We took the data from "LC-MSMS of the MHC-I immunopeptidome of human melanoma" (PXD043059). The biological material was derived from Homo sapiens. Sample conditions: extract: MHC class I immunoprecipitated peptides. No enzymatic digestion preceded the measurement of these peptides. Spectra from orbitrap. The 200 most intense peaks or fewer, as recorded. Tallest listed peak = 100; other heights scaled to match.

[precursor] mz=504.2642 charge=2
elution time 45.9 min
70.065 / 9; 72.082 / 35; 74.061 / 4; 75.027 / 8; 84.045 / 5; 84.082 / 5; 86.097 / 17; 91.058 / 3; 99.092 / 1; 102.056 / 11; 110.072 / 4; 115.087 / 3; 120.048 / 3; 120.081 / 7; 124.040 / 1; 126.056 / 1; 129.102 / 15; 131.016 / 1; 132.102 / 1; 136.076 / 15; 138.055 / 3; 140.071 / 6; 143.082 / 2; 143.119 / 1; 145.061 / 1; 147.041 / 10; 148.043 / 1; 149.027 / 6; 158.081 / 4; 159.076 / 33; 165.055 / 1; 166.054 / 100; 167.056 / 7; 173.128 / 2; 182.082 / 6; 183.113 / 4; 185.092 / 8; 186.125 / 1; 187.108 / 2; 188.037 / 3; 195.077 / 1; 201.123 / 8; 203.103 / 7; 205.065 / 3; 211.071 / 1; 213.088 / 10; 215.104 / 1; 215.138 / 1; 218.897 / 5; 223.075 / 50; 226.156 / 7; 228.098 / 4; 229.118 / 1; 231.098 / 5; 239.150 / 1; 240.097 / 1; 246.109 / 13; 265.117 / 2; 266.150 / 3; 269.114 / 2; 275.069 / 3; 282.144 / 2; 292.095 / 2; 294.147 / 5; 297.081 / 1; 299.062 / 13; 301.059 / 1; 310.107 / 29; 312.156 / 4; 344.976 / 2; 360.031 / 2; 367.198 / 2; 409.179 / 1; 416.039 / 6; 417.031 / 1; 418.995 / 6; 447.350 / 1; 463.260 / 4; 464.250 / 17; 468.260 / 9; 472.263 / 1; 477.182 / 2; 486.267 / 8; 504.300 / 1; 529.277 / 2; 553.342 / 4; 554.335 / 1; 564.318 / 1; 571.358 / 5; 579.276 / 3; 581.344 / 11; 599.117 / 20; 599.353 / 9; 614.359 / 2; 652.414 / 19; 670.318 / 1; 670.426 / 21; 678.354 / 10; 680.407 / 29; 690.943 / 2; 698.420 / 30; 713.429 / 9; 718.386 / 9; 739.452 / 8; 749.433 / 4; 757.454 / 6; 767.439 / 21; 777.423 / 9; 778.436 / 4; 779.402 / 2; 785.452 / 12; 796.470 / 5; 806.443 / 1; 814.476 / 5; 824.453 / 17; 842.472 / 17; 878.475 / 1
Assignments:
ion	m/z
y(1)	166.054
y(2)	223.075
y(3)	310.107
y(4)	409.179
y(6)	678.354
y(7)	777.423
y(8)	878.475
b(2)	231.098
b(4)	486.267
b(5)	599.353
b(6)	698.420
b(7)	785.452
b(8)	842.472
y(1)-H2O	148.043
y(2)-CH4SO	159.076
y(2)-H2O	205.065
y(3)-CH4SO	246.109
y(3)-H2O	292.095
y(6)-CH4SO	614.359
y(7)-CH4SO	713.429
b(2)-H2O	213.088
b(3)-H2O	312.156
b(4)-H2O	468.260
b(5)-H2O	581.344
b(6)-H2O	680.407
b(7)-H2O	767.439
a(1)	102.056
a(2)	203.103
a(5)	571.358
a(6)	670.426
a(7)	757.454
a(8)	814.476
prec-CH4SO^2	472.263
internal SG	145.061
internal TV-CO	173.128
internal TV-H2O	183.113
internal VS	187.108
internal TV	201.123
immonium V	72.082
immonium T	74.061
immonium E-H2O	84.045
immonium L/I	86.097
y(1) iso1	167.056
Top hit: ETVRLVSGM(+15.99)
Estimated confidence: near certain, 99%
Other contenders: none close
Chemical formula: C41H74N12O15S; Bond coverage: 8 of 8